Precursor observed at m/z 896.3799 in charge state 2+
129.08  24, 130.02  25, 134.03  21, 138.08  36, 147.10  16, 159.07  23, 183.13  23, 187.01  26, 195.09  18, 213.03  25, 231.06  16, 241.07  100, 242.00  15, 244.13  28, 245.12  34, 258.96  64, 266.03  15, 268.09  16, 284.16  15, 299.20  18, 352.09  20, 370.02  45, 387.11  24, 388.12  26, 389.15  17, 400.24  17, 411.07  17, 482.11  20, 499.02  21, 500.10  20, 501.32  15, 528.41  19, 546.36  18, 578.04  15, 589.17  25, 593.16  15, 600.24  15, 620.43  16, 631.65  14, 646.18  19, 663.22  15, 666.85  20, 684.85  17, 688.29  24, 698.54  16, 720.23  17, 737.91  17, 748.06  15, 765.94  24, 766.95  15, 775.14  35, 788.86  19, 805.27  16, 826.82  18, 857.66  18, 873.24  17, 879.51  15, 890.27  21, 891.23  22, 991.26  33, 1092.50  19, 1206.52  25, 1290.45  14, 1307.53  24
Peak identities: 147.10 is y1; 873.24 is y7; 187.01 is b2; 129.08 is y1-H2O; 130.02 is y1-NH3; 388.12 is y3-NH3; 589.17 is y5-H3PO4; 688.29 is y6-H3PO4; 775.14 is y7-H3PO4; 890.27 is y8-H3PO4; 991.26 is y9-H3PO4; 1092.50 is y10-H3PO4; 1206.52 is y11-H3PO4; 1307.53 is y12-H3PO4; 268.09 is b3-H2O; 159.07 is a2; 387.11 is b4 or y3-H2O
Proposed peptide: VSVTTNTTDSVS[Phospho]DEEK [0.95]; alternatively VSVTTNTTDS[Phospho]VSDEEK [0.05]
PTMs: phosphorylation on S12
Molecular formula: C68H115N18O36P
Theoretical neutral mass: 1790.7459 Da
Precursor mass error: -0.4 ppm
Explained intensity: 28%
Backbone bonds with an ion: 3 of 15
Species: Mus musculus
Measured neutral mass: 1790.745 Da
Order not shown by the fragments: V1-S2, V3-D9, S10-E15

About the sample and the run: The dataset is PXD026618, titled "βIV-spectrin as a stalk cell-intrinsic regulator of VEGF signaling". The sample under study is from Mus musculus. Conditions of this sample: material: endothelial cells; extract: phosphopeptide enrichment, Fe-NTA. The spectra were recorded on Orbitrap Fusion Lumos. The fragment scans are low resolution (about ±0.5 m/z).